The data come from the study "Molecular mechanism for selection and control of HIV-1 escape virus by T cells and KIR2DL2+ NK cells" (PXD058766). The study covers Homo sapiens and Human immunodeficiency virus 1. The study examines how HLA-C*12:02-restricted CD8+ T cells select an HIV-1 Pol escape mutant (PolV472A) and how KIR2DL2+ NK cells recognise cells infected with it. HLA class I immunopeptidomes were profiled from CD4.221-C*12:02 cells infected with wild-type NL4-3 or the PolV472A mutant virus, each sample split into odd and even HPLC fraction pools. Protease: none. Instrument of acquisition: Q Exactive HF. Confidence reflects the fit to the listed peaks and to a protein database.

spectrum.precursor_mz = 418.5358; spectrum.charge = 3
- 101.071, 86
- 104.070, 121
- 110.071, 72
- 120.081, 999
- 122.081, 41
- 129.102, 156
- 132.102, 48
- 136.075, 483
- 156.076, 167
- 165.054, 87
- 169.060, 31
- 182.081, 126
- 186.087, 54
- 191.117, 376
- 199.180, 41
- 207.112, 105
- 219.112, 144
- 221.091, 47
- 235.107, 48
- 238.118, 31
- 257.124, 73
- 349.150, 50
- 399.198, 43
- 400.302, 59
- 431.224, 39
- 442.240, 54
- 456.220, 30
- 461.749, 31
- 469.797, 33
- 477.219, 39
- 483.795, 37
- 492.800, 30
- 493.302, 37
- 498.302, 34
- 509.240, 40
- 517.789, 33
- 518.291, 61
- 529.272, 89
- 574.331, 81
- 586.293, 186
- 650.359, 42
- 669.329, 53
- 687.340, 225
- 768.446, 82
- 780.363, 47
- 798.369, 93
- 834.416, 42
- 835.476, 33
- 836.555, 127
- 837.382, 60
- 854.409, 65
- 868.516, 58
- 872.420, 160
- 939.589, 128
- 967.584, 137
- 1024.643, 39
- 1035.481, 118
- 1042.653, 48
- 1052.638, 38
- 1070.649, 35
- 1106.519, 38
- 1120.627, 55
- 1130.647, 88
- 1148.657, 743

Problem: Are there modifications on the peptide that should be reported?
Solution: No, none.

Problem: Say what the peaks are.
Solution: 101.071 (immonium Q), 110.071 (immonium H), 120.081 (immonium F), 136.075 (immonium Y), 156.076 (y1), 186.087 (int(GQ)), 191.117 (a2), 207.112 (int(AY-CO)), 219.112 (b2), 221.091 (int(YG)), 235.107 (int(AY)), 257.124 (y2), 349.150 (int(YGQ)), 399.198 (y8-H2O^2), 442.240 (y4), 509.240 (y10-H2O^2), 529.272 (y5), 586.293 (y6), 669.329 (y7-H2O), 687.340 (y7), 798.369 (y8-NH3), 854.409 (y9-H2O), 872.420 (y9), 1035.481 (y10), 1106.519 (y11)

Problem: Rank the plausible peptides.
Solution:
#1 FAYGQTGSGKTH	99%

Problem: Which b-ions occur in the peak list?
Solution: b2.

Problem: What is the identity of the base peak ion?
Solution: m/z 120.081: immonium F, the immonium ion of phenylalanine.